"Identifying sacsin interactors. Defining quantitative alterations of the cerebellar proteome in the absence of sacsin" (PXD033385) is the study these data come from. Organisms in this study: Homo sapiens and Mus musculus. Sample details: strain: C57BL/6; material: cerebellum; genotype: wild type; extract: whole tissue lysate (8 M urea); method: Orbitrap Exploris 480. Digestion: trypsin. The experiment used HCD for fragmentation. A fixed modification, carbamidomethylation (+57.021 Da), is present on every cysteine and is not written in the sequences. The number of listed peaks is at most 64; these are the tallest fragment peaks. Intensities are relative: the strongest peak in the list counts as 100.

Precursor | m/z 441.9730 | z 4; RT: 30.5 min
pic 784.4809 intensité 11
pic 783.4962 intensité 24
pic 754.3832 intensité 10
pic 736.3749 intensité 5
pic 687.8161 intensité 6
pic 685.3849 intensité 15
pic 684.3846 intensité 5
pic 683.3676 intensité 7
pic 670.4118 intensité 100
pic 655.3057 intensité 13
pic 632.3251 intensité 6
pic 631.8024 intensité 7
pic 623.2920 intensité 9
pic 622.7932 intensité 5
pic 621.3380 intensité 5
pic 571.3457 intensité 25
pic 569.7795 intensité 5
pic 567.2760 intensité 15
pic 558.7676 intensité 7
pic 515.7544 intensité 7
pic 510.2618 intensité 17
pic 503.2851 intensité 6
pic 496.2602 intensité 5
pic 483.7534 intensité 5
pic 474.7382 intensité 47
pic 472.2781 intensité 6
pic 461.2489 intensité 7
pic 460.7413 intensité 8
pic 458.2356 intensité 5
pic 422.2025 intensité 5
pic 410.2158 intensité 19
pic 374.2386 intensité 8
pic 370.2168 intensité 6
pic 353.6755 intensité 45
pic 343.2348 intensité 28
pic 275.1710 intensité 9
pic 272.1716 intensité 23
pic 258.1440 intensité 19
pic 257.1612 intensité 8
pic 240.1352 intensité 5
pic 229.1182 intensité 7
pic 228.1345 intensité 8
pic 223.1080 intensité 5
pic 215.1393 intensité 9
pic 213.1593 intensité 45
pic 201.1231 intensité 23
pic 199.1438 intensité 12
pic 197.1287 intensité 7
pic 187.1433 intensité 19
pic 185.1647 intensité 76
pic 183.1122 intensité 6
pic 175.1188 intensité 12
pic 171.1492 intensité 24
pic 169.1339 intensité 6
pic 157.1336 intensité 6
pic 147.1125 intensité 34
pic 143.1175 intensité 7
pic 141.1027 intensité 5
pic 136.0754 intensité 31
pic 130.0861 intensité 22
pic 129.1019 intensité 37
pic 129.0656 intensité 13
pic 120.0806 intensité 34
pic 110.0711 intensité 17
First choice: RRMFDLEANEEVQK - 99%
Molecular formula: C74H121N23O25S
Error: +0.2 ppm
Intensity explained: 35%
Backbone bonds with an ion: 9 of 13
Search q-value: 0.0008
Species: Mus musculus
Interpreted peaks: 120.0806 (F immonium) | 129.1019 (y1-H2O) | 130.0861 (y1-NH3) | 147.1125 (y1) | 257.1612 (y2-H2O) | 258.1440 (y2-NH3) | 275.1710 (y2) | 353.6755 (b5^2+) | 374.2386 (y3) | 410.2158 (b6^2+) | 474.7382 (b7^2+) | 503.2851 (y4) | 510.2618 (b8^2+) | 558.7676 (b9-NH3^2+) | 567.2760 (b9^2+) | 622.7932 (b10-H2O^2+) | 623.2920 (b10-NH3^2+) | 631.8024 (b10^2+) | 632.3251 (y5) | 687.8161 (b11-NH3^2+)